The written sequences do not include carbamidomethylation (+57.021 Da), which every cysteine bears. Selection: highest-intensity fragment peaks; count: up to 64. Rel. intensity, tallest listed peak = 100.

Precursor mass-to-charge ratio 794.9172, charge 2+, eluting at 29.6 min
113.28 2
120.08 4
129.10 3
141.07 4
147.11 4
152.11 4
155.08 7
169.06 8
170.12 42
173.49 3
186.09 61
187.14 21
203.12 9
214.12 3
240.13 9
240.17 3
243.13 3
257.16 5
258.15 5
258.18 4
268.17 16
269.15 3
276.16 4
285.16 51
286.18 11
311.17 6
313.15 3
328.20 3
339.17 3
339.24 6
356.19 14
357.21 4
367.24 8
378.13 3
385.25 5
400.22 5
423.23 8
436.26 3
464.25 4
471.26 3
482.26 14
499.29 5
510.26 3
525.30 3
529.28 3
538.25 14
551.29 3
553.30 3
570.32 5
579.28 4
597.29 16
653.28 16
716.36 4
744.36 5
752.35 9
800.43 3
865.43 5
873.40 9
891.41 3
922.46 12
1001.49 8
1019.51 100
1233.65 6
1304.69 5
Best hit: ANVAK(hib)PGLVDDFEK
Match confidence: highly likely, 90%
Mods: hydroxyisobutyrylation on K5; Mass error: +3.4 ppm; Intensity explained: 69%; Bonds covered: 12 of 13; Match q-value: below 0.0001; Protein: ATP synthase peripheral stalk subunit d, mitochondrial (Atp5pd, Q9DCX2); Protein positions: 59-72; Organism: Mus musculus; Measured neutral mass: 1587.820 Da; Residues whose order the peaks leave open: A1-N2
Fragment matches:
| m/z | ion |
|---|---|
| 120.08 | immonium F |
| 129.10 | y1-H2O |
| 147.11 | y1 |
| 155.08 | internal PG |
| 169.06 | b2-NH3 |
| 186.09 | b2 |
| 214.12 | internal NV |
| 257.16 | a3 |
| 258.15 | y2-H2O |
| 268.17 | internal PGL |
| 276.16 | y2 |
| 285.16 | b3 |
| 339.17 | b4-NH3 |
| 356.19 | b4 |
| 367.24 | internal PGLV |
| 378.13 | internal DDF |
| 423.23 | y3 |
| 482.26 | internal PGLVD |
| 499.29 | internal NVAK(hib) |
| 510.26 | y9(2+) |
| 538.25 | y4 |
| 553.30 | b5-NH3 |
| 570.32 | b5 |
| 597.29 | internal PGLVDD |
| 653.28 | y5 |
| 752.35 | y6 |
| 865.43 | y7 |
| 922.46 | y8 |
| 1001.49 | y9-H2O |
| 1019.51 | y9 |
| 1233.65 | y10 |
| 1304.69 | y11 |

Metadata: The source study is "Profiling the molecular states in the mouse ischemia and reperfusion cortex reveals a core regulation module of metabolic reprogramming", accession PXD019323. The material is from Mus musculus. Protein cleavage by trypsin. For these measurements the instrument was Q Exactive Plus and fragmentation was done by HCD.